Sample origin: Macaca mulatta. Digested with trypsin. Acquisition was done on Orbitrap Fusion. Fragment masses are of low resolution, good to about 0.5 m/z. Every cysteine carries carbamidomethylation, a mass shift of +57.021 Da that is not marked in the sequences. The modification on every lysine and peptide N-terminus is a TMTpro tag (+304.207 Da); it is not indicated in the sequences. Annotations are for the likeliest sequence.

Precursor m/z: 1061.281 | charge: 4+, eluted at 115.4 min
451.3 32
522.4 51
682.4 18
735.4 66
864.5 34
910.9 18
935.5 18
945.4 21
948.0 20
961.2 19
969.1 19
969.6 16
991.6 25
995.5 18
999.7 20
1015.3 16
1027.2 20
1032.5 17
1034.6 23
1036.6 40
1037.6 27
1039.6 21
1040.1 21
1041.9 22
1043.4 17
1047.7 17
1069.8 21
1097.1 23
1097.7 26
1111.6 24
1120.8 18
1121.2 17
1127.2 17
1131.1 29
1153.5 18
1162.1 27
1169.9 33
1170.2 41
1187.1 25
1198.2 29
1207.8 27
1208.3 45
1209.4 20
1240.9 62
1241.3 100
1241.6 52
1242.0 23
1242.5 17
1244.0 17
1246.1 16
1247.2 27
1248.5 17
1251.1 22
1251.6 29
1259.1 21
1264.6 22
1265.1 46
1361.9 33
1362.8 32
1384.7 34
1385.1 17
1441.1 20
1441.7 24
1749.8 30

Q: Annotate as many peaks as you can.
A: y1 +K at 451.3; y2 +A at 522.4; y5 +ENV at 864.5; y6 +A at 935.5; y7 +T at 1036.6; y17 2+ at 1111.6; y18 2+ +T at 1162.1; y20 2+ +GL at 1247.2; y23 2+ +LCD at 1441.7; b9 at 1248.5; b10 +I at 1361.9; b13 +LCD at 1749.8; b20 2+ at 1246.1; b26 3+ at 1069.8; b28 3+ +TA at 1127.2; b30 3+ +EN at 1208.3; b31 3+ +V at 1241.3; y4 or b4 at 735.4; b6 or y14 2+ at 945.4; b29 3+ or y29 3+ at 1169.9; y22 2+ or b22 2+ at 1384.7; y7 iso1 at 1037.6; b10 iso1 at 1362.8

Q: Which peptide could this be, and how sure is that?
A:
- IGEMPLTDSILCDGLTDAFHNYHMGITAENVAK - 99%

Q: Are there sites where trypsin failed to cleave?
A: No site was missed.

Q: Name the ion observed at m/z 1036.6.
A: mz=1036.6; ion=y7; description=the last 7 residues (TAENVAK), charge 1+